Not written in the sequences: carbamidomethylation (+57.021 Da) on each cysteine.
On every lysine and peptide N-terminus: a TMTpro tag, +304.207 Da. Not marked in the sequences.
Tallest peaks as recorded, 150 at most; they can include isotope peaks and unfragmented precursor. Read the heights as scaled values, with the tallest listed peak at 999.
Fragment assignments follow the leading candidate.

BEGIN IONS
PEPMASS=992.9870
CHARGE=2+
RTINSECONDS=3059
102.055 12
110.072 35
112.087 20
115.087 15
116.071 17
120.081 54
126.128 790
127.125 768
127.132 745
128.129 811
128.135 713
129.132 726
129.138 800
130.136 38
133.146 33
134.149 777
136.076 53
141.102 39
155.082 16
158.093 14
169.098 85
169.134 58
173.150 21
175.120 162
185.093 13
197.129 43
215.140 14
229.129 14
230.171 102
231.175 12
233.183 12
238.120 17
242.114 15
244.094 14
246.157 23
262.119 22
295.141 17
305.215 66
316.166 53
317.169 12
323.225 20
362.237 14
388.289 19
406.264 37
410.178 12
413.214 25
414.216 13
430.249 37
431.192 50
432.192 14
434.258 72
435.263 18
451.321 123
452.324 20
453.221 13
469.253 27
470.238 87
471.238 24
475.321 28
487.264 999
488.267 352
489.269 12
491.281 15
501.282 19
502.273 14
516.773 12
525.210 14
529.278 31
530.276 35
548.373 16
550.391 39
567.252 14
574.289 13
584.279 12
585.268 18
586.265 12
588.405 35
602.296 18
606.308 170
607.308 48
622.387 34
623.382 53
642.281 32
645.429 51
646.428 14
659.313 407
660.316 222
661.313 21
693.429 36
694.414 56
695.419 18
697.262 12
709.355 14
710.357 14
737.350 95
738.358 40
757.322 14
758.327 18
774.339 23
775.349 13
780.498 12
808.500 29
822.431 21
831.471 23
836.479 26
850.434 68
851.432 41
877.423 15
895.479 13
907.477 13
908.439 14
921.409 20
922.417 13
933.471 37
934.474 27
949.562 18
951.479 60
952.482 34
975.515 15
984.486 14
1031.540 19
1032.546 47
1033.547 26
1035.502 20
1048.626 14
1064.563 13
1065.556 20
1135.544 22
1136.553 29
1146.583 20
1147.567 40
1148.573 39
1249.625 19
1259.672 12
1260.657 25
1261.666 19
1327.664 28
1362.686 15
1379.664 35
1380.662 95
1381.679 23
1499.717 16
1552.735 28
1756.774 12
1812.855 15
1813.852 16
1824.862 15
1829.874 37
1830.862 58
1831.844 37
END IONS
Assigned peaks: 175.12 y1 +R, 246.16 y2 +A, 487.26 y5 +GPS, 602.30 y6 +D, 659.31 y7 +G, 774.34 y8 +D, 921.41 y9 +F, 1135.54 y11 +TL, 1379.66 y13 +ML, 434.26 b1 +E, 491.28 b2 +G, 606.31 b3 +D, 737.35 b4 +M, 850.43 b5 +L, 951.48 b6 +T, 1064.56 b7 +L, 158.09 y1-NH3, 229.13 y2-NH3, 316.17 y3-NH3, 413.21 y4-NH3, 469.25 y5-H2O, 470.24 y5-NH3, 584.28 y6-H2O, 585.27 y6-NH3, 642.28 y7-NH3, 757.32 y8-NH3, 933.47 b6-H2O, 406.26 a1, 709.36 a4, 984.49 parent-NH3²⁺, 155.08 int. GP, 185.09 int. PS, 197.13 int. LT-H2O, 215.14 int. LT, 242.11 int. GPS, 102.06 immonium E, 112.09 immonium R-NH3, 120.08 immonium F, 305.22 whole tag, 126.13 tag reporter, 127.13 tag reporter, 127.13 tag reporter, 128.13 tag reporter, 128.14 tag reporter, 129.13 tag reporter, 129.14 tag reporter, 130.14 tag reporter, 133.15 tag reporter, 134.15 tag reporter, 317.17 y3-NH3 M+1, 414.22 y4-NH3 M+1, 435.26 b1 M+1, 471.24 y5-NH3 M+1, 488.27 y5 M+1, 489.27 y5 M+2, 607.31 b3 M+1, 660.32 y7 M+1, 661.31 y7 M+2, 738.36 b4 M+1, 775.35 y8 M+1, 851.43 b5 M+1, 922.42 y9 M+1, 934.47 b6-H2O M+1, 952.48 b6 M+1, 1136.55 y11 M+1
Proposed peptides:
* EGDMLTLFDGDGPSAR (confidence 0.99)
Backbone bonds with an ion: 13 of 15
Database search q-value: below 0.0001
From protein: Seizure 6-like protein 2 (Sez6l2, Q4V9Z5)
Location: 576-591
Species: Mus musculus
Precursor neutral mass: 1983.959 Da

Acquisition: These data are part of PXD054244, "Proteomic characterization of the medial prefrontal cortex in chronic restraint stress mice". The sample was obtained from Mus musculus. Sample details: material: medial prefrontal cortex. Digestion enzyme: trypsin. Analysis was carried out on Orbitrap Fusion Lumos.